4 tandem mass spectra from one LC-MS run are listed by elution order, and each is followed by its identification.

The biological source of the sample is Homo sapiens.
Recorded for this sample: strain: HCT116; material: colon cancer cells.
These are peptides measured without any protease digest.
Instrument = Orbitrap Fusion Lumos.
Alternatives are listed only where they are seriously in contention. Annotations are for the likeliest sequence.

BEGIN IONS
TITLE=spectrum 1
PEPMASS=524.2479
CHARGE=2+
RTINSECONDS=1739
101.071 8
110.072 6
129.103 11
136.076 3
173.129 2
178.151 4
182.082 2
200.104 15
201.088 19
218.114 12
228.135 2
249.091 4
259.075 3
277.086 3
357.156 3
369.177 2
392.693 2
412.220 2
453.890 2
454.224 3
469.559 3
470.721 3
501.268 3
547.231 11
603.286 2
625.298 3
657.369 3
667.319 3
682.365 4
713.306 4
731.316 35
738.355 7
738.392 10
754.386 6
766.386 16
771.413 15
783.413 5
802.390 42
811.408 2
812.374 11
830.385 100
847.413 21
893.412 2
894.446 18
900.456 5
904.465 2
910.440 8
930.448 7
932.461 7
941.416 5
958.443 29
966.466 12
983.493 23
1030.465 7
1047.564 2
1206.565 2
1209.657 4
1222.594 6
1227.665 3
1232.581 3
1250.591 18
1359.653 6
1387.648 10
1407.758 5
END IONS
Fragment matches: y2 218.11, y5 501.27, y6 657.37, y7 771.41, y8 900.46, b2 277.09, b4 547.23, b6 731.32, b7 830.39, b8 958.44, y2-18 200.10, y2-17 201.09, y7-17 754.39, b2-18 259.08, b6-64 667.32, b6-18 713.31, b6-18^2+ 357.16, b7-64 766.39, b7-18 812.37, b8-64 894.45, b8-17 941.42, b8-18^2+ 470.72, a2 249.09, a7 802.39, a8 930.45, int(VQ) 228.14, int(PSVQ) 412.22, immonium Q 101.07
Possible identities:
#1 M(ox)ENRPSVQA	0.99
Formula: C41H70N14O16S
Taxon: Homo sapiens
Precursor neutral mass: 1046.481 Da
Order not shown by the fragments: P5-S6

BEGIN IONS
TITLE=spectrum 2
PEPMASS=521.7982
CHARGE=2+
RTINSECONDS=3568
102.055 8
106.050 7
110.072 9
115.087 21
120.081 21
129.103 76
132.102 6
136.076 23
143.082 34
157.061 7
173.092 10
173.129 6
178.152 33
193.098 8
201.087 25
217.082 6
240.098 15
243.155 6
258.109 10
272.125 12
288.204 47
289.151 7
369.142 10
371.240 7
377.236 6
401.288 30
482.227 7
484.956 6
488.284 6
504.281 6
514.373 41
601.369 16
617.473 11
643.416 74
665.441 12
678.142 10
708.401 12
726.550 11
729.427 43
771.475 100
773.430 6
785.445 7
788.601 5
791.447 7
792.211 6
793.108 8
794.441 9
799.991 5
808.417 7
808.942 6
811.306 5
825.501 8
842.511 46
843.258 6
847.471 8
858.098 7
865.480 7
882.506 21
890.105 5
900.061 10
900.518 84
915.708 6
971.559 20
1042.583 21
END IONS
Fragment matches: y1 132.10, y2 288.20, y3 401.29, y4 514.37, y5 643.42, y6 771.48, y7 900.52, y8 971.56, b2 143.08, b3 272.13, y6-18^2+ 377.24, y7-18 882.51, a2 115.09, int(AE-28) 173.09, int(AE) 201.09, int(EQ-18) 240.10, int(EQ) 258.11, immonium E 102.06
Possible identities:
#1 AAEQELIRL	0.99
Formula: C45H79N13O15
Taxon: Homo sapiens
Precursor neutral mass: 1041.582 Da
Order not shown by the fragments: none

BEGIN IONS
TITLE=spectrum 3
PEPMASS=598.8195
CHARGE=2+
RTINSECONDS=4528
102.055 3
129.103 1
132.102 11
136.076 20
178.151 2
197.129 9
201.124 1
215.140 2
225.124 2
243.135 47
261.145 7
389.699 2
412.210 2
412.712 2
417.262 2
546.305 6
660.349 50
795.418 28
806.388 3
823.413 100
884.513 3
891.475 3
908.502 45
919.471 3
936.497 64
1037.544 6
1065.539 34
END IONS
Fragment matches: y1 132.10, y2 261.15, b3 417.26, b4 546.31, b5 660.35, b6 823.41, b6^2+ 412.21, b7 936.50, b8 1065.54, y2-18 243.14, b6-17 806.39, b7-17 919.47, a6 795.42, a7 908.50, a8 1037.54, immonium E 102.06, immonium Y 136.08
Possible identities:
#1 RLFENYIEL	0.99
Formula: C56H85N13O16
Taxon: Homo sapiens
Precursor neutral mass: 1195.624 Da
Order not shown by the fragments: R1-F3

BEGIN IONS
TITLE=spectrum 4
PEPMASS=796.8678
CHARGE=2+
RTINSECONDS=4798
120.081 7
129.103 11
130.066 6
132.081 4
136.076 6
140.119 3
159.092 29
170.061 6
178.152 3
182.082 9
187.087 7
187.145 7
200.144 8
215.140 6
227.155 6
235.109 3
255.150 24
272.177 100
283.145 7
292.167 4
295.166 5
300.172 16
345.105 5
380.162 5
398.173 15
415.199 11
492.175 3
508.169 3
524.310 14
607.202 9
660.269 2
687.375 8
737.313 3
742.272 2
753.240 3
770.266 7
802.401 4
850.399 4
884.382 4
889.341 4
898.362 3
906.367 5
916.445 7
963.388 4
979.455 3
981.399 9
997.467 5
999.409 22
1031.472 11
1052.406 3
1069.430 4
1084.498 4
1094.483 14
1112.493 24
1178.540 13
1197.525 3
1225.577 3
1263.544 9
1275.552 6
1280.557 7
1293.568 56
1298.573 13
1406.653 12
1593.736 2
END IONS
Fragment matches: y1 182.08, y2 295.17, y4 524.31, y5 687.38, y6 802.40, y7 916.45, y8 1031.47, y9 1178.54, y10 1293.57, y11 1406.65, b2 300.17, b3 415.20, b7 906.37, b8 1069.43, b9 1197.53, b10 1298.57, y10-18 1275.55, b7-17 889.34, b8-17 1052.41, b10-18 1280.56, a2 272.18, int(TL-28) 187.15, int(TL) 215.14, int(YK) 292.17, int(DND) 345.11, int(DFDN) 492.18, int(DNDY) 508.17, immonium F 120.08, immonium Y 136.08, immonium W 159.09
Possible identities:
#1 WIDFDNDYKTLY	0.99
Formula: C76H101N15O23
Taxon: Homo sapiens
Precursor neutral mass: 1591.721 Da
Order not shown by the fragments: none